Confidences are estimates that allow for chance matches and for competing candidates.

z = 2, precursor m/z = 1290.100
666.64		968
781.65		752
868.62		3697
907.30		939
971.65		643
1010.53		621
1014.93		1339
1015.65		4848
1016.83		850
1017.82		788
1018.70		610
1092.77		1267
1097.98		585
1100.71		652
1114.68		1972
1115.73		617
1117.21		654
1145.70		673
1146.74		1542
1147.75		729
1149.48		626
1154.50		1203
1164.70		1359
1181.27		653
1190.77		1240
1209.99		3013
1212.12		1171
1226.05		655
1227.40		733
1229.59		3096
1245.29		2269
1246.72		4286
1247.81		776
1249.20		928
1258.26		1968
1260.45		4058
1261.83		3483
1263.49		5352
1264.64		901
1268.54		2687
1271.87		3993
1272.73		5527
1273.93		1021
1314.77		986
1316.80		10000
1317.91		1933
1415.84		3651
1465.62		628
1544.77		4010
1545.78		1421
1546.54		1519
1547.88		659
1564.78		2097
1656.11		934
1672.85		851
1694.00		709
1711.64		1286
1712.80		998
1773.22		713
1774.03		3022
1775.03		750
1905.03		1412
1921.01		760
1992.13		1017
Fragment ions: 666.64 -> y6, 781.65 -> y7 +D, 868.62 -> y8 +S, 1015.65 -> y9 +F, 1114.68 -> y10 +V, 1229.59 -> y11 +D, 1316.80 -> y12 +S, 1415.84 -> y13 +V, 1544.77 -> y14 +E, 1672.85 -> y15 +Q, 1774.03 -> y16 +T, 1905.03 -> y17 +M, 1117.21 -> y20++ +QEA, 1190.77 -> y21++ +M[+15.9949], 1164.70 -> b10, 1263.49 -> b11 +V, 1465.62 -> b13 +SD, 1564.78 -> b14 +V, 1547.88 -> b14-NH3, 1016.83 -> y9 isotope, 1115.73 -> y10 isotope, 1264.64 -> b11 isotope, 1317.91 -> y12 isotope, 1545.78 -> y14 isotope, 1775.03 -> y16 isotope
Interpretation: AQM[+15.9949]QEAMTQEVSDVFSDTTTPIK[+6.0201] 0.75; or AQMQEAM[+15.9949]TQEVSDVFSDTTTPIK[+6.0201] 0.25
These differ only in where the modification sits.
Protein match: Vinculin (Vcl, Q64727)
Position in protein: 585-607
Taxon: Mus musculus
Observed mass: 2578.185 Da

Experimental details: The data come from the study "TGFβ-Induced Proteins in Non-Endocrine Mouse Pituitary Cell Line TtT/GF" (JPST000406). Sample from Mus musculus. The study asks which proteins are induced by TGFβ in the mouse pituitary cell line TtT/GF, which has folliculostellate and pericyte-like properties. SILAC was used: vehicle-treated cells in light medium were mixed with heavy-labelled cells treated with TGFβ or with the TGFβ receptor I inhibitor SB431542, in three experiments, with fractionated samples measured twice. Sample details: strain: TtT/GF; material: cultured cells; silac mix: vehicle (light) and TGFβ (heavy); fraction: fraction 2. Proteolytic enzyme: trypsin. The peptides were measured on LTQ Orbitrap. Fragments were measured at unit resolution, so match them within 0.5 m/z.